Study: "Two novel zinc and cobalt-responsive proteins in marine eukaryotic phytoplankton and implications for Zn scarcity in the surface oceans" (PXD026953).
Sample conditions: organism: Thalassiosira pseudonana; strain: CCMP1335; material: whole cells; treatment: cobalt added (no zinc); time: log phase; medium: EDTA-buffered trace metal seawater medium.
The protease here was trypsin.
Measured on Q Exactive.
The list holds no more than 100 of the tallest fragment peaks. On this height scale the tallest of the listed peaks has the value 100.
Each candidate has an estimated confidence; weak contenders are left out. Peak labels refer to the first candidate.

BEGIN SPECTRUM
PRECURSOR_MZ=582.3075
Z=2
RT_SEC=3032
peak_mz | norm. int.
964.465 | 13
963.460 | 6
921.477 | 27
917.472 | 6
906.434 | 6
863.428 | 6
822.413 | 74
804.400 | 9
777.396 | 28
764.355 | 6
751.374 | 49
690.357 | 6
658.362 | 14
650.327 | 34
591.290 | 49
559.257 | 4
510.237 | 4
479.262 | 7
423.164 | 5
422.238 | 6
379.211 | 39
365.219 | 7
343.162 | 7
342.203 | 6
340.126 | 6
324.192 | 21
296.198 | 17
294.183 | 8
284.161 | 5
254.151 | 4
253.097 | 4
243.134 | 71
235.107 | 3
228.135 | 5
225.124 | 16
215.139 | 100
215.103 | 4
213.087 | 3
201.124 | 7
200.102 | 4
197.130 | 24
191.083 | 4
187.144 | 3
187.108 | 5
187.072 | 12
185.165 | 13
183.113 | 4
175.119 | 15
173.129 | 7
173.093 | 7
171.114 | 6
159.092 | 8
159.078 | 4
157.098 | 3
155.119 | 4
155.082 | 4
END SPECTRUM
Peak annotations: 155.082: AT-H2O internal, 159.078: TG internal, 171.114: VA internal, 173.093: AT internal, 215.139: a2, 225.124: b2-H2O, 243.134: b2, 294.183: y2, 324.192: b3-H2O, 342.203: b3, 365.219: y3, 422.238: y4, 479.262: y5, 650.327: y7, 751.374: y8, 804.400: y9-H2O, 822.413: y9, 921.477: y10
Best hit: ELVATGNGGAFK
Estimated probability: 99%
Other contenders: none found
PTMs: none
Calculated monoisotopic mass: 1162.5982 Da
Mass error: +1.9 ppm
Matched intensity: 56%
Backbone bonds with an ion: 8 of 11
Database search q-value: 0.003
Measured neutral mass: 1162.600 Da